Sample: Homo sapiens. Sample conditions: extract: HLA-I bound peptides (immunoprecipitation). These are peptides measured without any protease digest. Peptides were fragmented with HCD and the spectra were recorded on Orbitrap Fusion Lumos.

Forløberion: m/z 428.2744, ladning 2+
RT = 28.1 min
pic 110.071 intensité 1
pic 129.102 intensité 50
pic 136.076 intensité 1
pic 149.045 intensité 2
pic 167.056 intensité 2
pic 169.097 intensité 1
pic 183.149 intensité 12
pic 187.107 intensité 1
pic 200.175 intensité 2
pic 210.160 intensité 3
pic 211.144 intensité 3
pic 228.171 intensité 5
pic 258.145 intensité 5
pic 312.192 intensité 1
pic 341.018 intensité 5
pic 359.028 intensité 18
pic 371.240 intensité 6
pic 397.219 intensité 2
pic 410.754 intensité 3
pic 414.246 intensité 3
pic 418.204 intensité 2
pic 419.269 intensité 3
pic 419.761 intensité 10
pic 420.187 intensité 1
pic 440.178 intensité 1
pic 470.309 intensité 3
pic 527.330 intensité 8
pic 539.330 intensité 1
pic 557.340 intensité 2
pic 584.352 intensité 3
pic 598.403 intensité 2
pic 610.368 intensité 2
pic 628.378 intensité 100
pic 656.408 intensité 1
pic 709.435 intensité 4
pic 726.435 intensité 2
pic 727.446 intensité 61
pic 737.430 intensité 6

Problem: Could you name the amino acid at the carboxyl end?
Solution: Residue: alanine (A).

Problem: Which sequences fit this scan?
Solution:
1. KVTIRPAA - 0.99

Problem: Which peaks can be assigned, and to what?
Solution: 169.10 internal PA, 200.18 a2, 210.16 b2-H2O, 211.14 b2-NH3, 228.17 b2, 258.15 y3, 312.19 b3-NH3, 371.24 internal TIR, 397.22 y4-NH3, 414.25 y4, 419.27 precursor-H2O++, 419.76 precursor-NH3++, 470.31 internal VTIR, 527.33 y5, 598.40 b5, 610.37 y6-H2O, 628.38 y6, 709.44 y7-H2O, 727.45 y7

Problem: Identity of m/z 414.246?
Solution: Ion y4 is the peak at m/z 414.246: the last 4 residues (RPAA), charge 1+.

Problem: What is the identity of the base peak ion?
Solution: m/z 628.378 is due to y6, that is, the last 6 residues (TIRPAA), charge 1+.

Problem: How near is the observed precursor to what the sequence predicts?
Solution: From the calculated m/z, 428.2742, an error of +0.5 ppm follows.

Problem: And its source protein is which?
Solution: Protein mono-ADP-ribosyltransferase PARP14 (PARP14, Q460N5), residues 363 to 370.